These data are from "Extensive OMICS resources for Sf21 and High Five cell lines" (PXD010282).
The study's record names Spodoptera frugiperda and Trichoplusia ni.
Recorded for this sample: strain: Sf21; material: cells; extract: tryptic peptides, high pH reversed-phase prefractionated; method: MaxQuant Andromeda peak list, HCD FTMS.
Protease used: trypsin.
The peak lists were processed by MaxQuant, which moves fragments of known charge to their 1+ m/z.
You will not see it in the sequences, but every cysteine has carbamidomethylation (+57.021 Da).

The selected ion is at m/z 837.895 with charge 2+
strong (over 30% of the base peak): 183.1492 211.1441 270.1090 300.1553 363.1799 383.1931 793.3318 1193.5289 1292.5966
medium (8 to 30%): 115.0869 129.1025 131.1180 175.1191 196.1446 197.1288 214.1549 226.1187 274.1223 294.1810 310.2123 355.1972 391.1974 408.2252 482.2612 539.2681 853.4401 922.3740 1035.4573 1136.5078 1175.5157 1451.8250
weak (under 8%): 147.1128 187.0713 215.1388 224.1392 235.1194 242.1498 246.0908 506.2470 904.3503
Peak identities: y(1)+ at 175.1191, int(PL-CO) at 183.1492, int(TI-H2O) at 197.1288, int(PL) at 211.1441, int(TI) at 215.1388, b(3)+ at 270.1090, int(PLV) at 310.2123, a(4)+ at 355.1972, y(3)+ at 363.1799, b(4)+ at 383.1931, b(5)+ at 482.2612, y(7)+ at 793.3318, y(8)+ at 922.3740, y(9)+ at 1035.4573, y(10)+ at 1136.5078, y(11)-H2O+ at 1175.5157, y(11)+ at 1193.5289, y(12)+ at 1292.5966
Proposed sequence: GDPLVGTIEPSMDMGR
Confidence in the match: 99%
Modifications: none
Chemical formula: C69H115N19O25S2
Theoretical neutral mass: 1673.7753 Da
Explained intensity: 70%
Backbone bonds with an ion: 9 of 15
Measured neutral mass: 1673.775 Da
Residues whose order the peaks leave open: G1-P3, P10-D13, M14-G15